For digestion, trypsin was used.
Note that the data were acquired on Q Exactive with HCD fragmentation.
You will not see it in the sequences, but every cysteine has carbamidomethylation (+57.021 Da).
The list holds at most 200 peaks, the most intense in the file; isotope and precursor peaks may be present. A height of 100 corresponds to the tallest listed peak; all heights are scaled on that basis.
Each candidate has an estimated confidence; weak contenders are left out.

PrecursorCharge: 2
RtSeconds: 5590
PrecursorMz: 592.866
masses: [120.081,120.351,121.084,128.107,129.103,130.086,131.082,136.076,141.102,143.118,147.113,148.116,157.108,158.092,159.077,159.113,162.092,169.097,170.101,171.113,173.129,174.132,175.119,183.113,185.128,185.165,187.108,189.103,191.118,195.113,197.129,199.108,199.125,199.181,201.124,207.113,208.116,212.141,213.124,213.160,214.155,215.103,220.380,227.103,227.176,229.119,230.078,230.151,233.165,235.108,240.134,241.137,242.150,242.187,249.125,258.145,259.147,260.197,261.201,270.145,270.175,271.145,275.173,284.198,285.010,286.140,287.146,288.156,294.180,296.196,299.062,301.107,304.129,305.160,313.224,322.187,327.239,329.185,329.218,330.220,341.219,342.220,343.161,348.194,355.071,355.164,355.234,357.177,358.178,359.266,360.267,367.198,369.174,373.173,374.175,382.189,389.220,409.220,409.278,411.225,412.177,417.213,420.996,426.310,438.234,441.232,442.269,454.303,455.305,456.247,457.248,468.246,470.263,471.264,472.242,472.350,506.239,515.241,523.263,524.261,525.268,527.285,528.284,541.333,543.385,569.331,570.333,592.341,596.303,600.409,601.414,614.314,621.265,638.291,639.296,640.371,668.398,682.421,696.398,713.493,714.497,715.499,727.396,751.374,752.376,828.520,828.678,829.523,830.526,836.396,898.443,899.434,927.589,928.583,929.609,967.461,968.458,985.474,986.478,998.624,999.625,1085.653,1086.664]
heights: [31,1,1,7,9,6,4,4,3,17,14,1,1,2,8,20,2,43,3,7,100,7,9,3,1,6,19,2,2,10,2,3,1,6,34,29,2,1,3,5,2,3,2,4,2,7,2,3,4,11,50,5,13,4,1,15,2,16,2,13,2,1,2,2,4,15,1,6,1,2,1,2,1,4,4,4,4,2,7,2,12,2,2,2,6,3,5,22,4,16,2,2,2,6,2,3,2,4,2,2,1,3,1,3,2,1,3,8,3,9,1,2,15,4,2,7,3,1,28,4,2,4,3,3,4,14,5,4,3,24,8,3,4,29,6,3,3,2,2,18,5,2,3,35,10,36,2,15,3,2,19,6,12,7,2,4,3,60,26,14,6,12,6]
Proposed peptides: {"VSAVDLGAIVIK": "99%"}
Elemental formula: C54H97N13O16
Theoretical neutral mass: 1183.7176 Da
Matched intensity: 38%
Bonds covered: 11 of 11
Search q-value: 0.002
Measured neutral mass: 1183.717 Da
Specificity: one end was not made by the enzyme
Peak labels:
- y1 +K, 147.113
- y2 +I, 260.197
- y3 +V, 359.266
- y4 +I, 472.350
- y5 +A, 543.385
- y6 +G, 600.409
- y7 +L, 713.493
- y8 +D, 828.520
- y9 +V, 927.589
- y10 +A, 998.624
- y11 +S, 1085.653
- b2 +VS, 187.108
- b3 +A, 258.145
- b5 +VD, 472.242
- y1-H2O, 129.103
- y1-NH3, 130.086
- y2-H2O, 242.187
- b2-H2O, 169.097
- b3-H2O, 240.134
- a2, 159.113
- a3, 230.151
- int. LGA, 242.150
- int. AIV, 284.198
- int. AVD, 286.140
- int. GAIV, 341.219
- int. LGAI, 355.234
- int. DLGA, 357.177
- int. SAVD, 373.173
- y1 13C, 148.116
- b2-H2O 13C, 170.101
- b3-H2O 13C, 241.137
- b3 13C, 259.147
- y2 13C, 261.201
- int. AVD 13C, 287.146
- int. GAIV 13C, 342.220
- int. DLGA 13C, 358.178
- y3 13C, 360.267
- int. SAVD 13C, 374.175
- y6 13C, 601.414
- y7 13C, 714.497
- y7 13C2, 715.499
- y8 13C, 829.523
- y8 13C2, 830.526
- y10 13C, 999.625
- y11 13C, 1086.664